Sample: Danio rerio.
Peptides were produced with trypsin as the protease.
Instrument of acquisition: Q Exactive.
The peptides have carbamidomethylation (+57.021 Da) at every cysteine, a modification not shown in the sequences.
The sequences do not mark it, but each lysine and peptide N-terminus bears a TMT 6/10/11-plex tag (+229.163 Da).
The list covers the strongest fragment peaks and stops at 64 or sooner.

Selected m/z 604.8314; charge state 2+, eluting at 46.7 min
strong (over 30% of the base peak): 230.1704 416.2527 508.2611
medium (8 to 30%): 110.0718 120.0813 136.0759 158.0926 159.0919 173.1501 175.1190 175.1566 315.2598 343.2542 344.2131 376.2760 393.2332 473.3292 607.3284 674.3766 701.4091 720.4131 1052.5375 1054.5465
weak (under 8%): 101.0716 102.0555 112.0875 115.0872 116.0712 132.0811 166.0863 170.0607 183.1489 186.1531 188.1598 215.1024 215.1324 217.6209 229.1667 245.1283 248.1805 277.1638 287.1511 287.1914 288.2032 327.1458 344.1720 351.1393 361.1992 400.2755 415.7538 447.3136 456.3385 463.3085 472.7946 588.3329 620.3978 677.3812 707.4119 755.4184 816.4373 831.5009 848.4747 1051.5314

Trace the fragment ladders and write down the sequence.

Given a precursor m/z of 604.8314 and a charge of 2+, the neutral mass equals 1207.648 Da.

Reading from the C-terminal end, the y series starts at water plus a proton (19.018):
y1 175.1190: +156.1012 = R
y2 361.1992: +186.0802 = W
y? 701.4091: +340.2099 = an unresolved gap
y? 816.4373: +115.0282 = D
From the last y ion to the whole peptide (MH+): 392.22 = Y with the terminal +229.16

b series, N-terminal end first, starting from the mass of a proton (1.007):
b1 393.2332: +392.2259 = Y with the terminal +229.16
b2 508.2611: +115.0279 = D
b3 607.3284: +99.0673 = V
b4 720.4131: +113.0847 = L/I
b5 848.4747: +128.0616 = Q
MH+ less water exceeds the last b ion by 342.17, corresponding to a gap that could be R + W

The peptide assignment is YDVIQWR, for which the calculated mass is 1207.655 Da. Caveat: nothing in these steps tells L from I.

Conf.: very high, 99%
Interpreted peaks:
mz,ion
101.0716,imm(Q)
112.0875,imm(R-NH3)
136.0759,imm(Y)
158.0926,y1-NH3
159.0919,imm(W)
175.1190,y1
230.1704,cleaved tag
344.1720,y2-NH3
361.1992,y2
393.2332,b1
508.2611,b2
607.3284,b3
701.4091,y5
720.4131,b4
816.4373,y6
848.4747,b5